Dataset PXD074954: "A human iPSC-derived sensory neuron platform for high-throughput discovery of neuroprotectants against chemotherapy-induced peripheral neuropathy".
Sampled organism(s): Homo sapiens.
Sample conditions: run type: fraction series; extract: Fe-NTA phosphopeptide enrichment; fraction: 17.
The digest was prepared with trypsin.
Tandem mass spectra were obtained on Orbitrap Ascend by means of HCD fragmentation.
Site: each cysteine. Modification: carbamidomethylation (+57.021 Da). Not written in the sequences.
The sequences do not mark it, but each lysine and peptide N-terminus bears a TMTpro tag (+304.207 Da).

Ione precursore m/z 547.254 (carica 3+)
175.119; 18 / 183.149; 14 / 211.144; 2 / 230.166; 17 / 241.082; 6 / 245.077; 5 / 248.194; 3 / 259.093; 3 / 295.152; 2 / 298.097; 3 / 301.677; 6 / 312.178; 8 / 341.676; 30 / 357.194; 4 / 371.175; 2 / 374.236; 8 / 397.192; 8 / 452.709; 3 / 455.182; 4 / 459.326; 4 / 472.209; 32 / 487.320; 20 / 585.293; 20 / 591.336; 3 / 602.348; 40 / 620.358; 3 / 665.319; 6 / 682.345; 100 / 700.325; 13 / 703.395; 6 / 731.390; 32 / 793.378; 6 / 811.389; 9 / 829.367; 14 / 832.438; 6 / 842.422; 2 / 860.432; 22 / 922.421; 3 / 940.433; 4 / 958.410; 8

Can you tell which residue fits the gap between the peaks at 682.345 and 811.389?
The gap comes to 129.044. The residue that fits is glutamate (E), residue mass 129.043.

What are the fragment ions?
y1 (175.12); y2 (312.18); y5 (682.35); y5++ (341.68); y6 (811.39); y7 (940.43); b1 (472.21); b2 (585.29); b3 (700.33); b4 (829.37); b5 (958.41); y2-NH3 (295.15); y3-NH3 (455.18); y5-NH3 (665.32); y6-H2O (793.38); y6-H2O++ (397.19); y7-H2O (922.42); b2-H3PO4 (487.32); b3-H3PO4 (602.35); b4-H3PO4 (731.39); b5-H3PO4 (860.43); internal PI-CO (183.15); internal PI (211.14); internal EE-H2O (241.08); internal DE (245.08); internal EE (259.09); internal CH (298.10); internal PIC (371.18)

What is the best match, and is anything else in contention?
#1 S(ph)LDEEPICHR, 99%

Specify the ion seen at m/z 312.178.
What appears at m/z 312.178 is y2, namely the last 2 residues (HR), charge 1+.

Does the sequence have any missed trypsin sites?
No missed sites.

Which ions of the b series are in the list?
b1, b2, b3, b4 and b5.

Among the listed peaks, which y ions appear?
y1, y2, y5, y6 and y7.